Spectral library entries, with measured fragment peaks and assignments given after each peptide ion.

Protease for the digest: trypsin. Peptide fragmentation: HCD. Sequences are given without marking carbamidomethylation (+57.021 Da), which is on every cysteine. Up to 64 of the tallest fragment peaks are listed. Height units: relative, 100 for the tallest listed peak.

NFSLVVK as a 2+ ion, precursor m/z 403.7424
87.055 27 a1
88.039 21
120.081 90 imm. F
129.102 54 y1-H2O
130.065 18
130.086 43 y1-NH3
147.113 94 y1
171.138 16
171.149 8
172.076 6
173.128 13 SL-CO internal
175.086 27
175.119 9
178.320 12
183.149 6
187.144 6
201.123 39 SL internal
213.160 13 LV internal
215.139 7
217.097 35
218.150 13
228.170 10 y2-H2O
234.123 98 a2
245.092 31 b2-NH3
246.181 92 y2
247.026 29
255.076 19
255.170 7
262.118 11 b2
273.087 6
287.102 9
300.191 55 SLV internal
310.212 7
315.097 32
327.214 14
330.181 12 FSL-H2O internal
331.140 7 b3-H2O
331.234 8
345.249 45 y3
348.191 8 FSL internal
351.713 7
358.176 13
368.160 7
385.094 14
386.715 54
399.260 9 SLVV internal
400.186 9
410.171 7
428.181 27
428.261 11
432.281 14
447.260 7 FSLV internal
456.256 57
458.333 49 y4
485.239 8
499.254 7
527.249 27
545.365 100 y5
553.308 10
587.350 7
638.397 12
666.392 13
692.433 19 y6
702.417 14
Conf.: very strong